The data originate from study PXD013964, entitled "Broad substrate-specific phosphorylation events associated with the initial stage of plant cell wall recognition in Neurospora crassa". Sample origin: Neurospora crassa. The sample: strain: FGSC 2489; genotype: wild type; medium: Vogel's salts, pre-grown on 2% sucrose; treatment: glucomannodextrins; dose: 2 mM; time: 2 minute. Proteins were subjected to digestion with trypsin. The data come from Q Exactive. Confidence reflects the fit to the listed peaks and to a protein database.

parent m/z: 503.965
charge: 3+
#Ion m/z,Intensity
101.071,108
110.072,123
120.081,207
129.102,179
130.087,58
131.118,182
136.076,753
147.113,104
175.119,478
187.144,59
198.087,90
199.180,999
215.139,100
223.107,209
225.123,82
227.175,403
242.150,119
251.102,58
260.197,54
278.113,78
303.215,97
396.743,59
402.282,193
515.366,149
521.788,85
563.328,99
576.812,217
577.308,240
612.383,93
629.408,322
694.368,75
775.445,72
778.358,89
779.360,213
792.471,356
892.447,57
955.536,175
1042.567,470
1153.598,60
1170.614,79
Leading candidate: LLIQSYYNIVKR [very high, 99%]
Modifications: none
Share of listed intensity explained: 76%
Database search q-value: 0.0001
Observed mass: 1508.873 Da
Peak annotations:
101.071  immonium Q
136.076  immonium Y
175.119  y1
199.180  a2
223.107  int(SY-CO)
227.175  b2
242.150  int(IQ)
251.102  int(SY)
278.113  int(YN)
303.215  y2
396.743  y6^2
402.282  y3
515.366  y4
521.788  y8^2
576.812  y9-H2O^2
577.308  y9-NH3^2
612.383  y5-NH3
629.408  y5
775.445  y6-NH3
792.471  y6
955.536  y7
1042.567  y8
1153.598  y9-NH3